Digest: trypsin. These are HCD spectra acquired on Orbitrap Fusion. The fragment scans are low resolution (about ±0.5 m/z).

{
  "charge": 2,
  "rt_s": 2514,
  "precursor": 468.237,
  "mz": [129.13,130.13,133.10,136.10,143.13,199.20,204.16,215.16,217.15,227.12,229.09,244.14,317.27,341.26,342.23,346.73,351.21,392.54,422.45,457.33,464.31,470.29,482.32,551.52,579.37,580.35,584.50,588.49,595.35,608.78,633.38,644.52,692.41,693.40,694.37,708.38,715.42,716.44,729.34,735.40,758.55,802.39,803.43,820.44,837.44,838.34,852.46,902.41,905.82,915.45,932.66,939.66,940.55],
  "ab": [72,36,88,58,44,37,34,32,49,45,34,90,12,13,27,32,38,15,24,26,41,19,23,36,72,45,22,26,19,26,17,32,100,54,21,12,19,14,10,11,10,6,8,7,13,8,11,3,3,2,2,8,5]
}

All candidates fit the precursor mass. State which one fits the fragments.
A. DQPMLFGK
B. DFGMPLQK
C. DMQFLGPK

Option A, DQPMLFGK. Totals of matched b and y ions: 9 for A, 1 for B and 3 for C.

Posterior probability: 0.99
Peak labels: 129.13 (y1-H2O), 204.16 (y2), 227.12 (b2-NH3), 244.14 (b2), 341.26 (b3), 346.73 (y6++), 351.21 (y3), 464.31 (y4), 595.35 (y5), 692.41 (y6), 693.40 (y6 iso1), 715.42 (b6-NH3), 802.39 (y7-H2O), 803.43 (y7-NH3), 820.44 (y7)